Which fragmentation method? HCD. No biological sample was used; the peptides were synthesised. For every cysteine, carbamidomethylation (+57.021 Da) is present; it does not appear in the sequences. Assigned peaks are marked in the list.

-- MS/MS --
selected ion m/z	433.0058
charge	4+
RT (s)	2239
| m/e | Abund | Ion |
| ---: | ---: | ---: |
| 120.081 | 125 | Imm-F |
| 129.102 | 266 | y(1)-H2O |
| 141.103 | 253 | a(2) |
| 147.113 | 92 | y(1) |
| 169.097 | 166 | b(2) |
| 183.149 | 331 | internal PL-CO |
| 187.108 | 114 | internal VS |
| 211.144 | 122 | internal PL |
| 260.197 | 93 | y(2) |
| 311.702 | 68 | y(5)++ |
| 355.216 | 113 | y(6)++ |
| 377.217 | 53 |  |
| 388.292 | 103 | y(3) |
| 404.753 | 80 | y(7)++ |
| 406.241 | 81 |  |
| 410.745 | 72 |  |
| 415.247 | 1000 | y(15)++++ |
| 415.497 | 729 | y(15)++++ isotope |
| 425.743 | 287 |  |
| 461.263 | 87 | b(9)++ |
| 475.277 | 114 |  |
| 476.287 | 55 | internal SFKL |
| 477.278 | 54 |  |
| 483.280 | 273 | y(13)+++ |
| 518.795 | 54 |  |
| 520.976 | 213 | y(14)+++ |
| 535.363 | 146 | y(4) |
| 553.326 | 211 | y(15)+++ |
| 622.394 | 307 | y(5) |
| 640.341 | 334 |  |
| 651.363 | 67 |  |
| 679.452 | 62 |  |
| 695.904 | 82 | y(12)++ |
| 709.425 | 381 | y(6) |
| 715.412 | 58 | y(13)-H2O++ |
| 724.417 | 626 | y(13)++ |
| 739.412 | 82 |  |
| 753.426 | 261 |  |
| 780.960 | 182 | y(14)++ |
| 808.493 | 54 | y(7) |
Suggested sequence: APLGTRPLDVSSFKLK (confidence 99%)
Modifications: none | Explained intensity: 81% | Measured neutral mass: 1727.994 Da